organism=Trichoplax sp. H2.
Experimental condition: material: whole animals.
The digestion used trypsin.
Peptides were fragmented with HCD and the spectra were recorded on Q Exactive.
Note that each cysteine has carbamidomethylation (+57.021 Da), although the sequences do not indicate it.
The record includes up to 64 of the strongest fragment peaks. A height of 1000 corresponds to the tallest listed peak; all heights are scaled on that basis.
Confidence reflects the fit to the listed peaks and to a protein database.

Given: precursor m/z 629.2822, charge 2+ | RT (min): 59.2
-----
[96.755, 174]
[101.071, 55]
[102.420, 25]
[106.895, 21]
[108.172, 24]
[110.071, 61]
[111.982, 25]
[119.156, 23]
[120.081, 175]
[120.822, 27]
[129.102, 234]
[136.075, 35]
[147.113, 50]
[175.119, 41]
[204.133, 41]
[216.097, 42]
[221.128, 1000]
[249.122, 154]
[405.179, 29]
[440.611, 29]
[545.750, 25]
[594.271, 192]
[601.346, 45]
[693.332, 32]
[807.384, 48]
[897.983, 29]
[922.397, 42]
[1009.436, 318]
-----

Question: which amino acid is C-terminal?
Lysine, i.e. K.

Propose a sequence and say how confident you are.
TFSDNVSSSADK
Assignment confidence: very strong

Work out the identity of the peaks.
- y_1, 147.11
- y_6, 594.27
- y_7, 693.33
- y_8, 807.38
- y_9, 922.40
- y_10, 1009.44
- b_2, 249.12
- y_1-H2O, 129.10
- a_2, 221.13
- imm(F), 120.08

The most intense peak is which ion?
Identity of m/z 221.128: a_2 - the first 2 residues (TF), charge 1+, minus CO.